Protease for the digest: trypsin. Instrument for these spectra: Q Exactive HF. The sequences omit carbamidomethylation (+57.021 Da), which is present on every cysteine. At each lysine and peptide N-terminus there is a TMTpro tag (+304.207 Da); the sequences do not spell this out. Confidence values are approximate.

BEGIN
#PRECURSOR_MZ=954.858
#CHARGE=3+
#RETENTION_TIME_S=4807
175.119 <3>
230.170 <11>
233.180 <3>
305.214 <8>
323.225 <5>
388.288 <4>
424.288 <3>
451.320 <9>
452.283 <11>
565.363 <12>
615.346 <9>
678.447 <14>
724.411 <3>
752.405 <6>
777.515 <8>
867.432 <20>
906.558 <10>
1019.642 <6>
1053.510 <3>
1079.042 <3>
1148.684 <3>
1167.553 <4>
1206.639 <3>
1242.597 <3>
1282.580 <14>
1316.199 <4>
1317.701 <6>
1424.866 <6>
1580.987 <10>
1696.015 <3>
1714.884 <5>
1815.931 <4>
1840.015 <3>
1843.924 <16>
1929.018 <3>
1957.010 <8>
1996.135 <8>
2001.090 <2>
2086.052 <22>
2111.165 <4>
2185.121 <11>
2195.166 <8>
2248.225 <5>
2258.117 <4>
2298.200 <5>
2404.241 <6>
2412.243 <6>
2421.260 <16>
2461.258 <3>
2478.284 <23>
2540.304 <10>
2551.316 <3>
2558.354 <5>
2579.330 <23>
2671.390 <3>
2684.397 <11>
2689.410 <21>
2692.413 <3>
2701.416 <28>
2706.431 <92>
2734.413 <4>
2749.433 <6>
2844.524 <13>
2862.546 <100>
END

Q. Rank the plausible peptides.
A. FYHDWNDKEIEVLNK
Certainty: high
Not ruled out: none

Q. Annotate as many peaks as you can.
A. intact tag = 305.214 | a1 = 424.288 | y1 = 451.320 | b1 = 452.283 | y2 = 565.363 | b2 = 615.346 | y3 = 678.447 | a3 = 724.411 | b3 = 752.405 | y4 = 777.515 | b4 = 867.432 | y5 = 906.558 | y6 = 1019.642 | b5 = 1053.510 | y7 = 1148.684 | b6 = 1167.553 | b7 = 1282.580 | y8 = 1580.987 | y9 = 1696.015 | b8 = 1714.884 | a9 = 1815.931 | b9 = 1843.924 | a10 = 1929.018 | b10 = 1957.010 | y11 = 1996.135 | b11 = 2086.052 | y12 = 2111.165 | b12 = 2185.121 | y13 = 2248.225 | b13 = 2298.200 | b14 = 2412.243 | parent = 2862.546

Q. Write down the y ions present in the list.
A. y1, y2, y3, y4, y5, y6, y7, y8, y9, y11, y12 and y13.